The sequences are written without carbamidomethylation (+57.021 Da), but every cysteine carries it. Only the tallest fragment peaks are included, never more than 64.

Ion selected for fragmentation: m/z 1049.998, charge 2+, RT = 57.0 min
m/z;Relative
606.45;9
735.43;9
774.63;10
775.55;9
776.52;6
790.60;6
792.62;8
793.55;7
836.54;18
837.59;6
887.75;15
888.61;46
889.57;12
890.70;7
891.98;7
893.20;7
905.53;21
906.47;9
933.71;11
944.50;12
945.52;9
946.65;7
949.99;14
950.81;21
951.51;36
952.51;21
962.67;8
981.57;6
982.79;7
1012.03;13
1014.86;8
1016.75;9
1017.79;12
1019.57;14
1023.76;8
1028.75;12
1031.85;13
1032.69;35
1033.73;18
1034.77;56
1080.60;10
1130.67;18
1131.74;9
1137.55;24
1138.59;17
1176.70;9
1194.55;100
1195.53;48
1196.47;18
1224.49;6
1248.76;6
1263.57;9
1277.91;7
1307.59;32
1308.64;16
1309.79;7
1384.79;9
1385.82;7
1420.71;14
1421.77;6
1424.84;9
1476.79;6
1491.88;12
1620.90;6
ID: NTTYQALLGSVDTEQDSTR (prob. 99%)
Bonds covered: 10 of 18
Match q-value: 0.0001
Protein: MFLJ00088 protein (Ganc, Q5DU67)
Organism: Mus musculus
Precursor neutral mass: 2097.981 Da
Order not shown by the fragments: N1-T3, Y4-Q5, S10-V11, Q15-R19
Fragment annotation: 606.45: y5; 735.43: y6; 836.54: y7; 837.59: y7 M+1; 888.61: b8-NH3; 889.57: b8-NH3 M+1; 891.98: y16 2+; 905.53: b8; 906.47: b8 M+1; 944.50: b9-H2O; 951.51: y8; 952.51: y8 M+1; 962.67: b9; 1130.67: b11-H2O; 1131.74: b11-H2O M+1; 1137.55: y10; 1138.59: y10 M+1; 1194.55: y11; 1195.53: y11 M+1; 1263.57: b12; 1307.59: y12; 1308.64: y12 M+1; 1420.71: y13; 1421.77: y13 M+1; 1476.79: b14-NH3; 1491.88: y14

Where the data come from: Source organism: Mus musculus. The sample: run type: fraction series; material: brain; extract: whole proteome, in-gel tryptic digest; fraction: 5. Digestion of the proteins employed trypsin. Note that the data were acquired on LTQ Orbitrap with CID fragmentation. Fragments were measured at unit resolution, so match them within 0.5 m/z.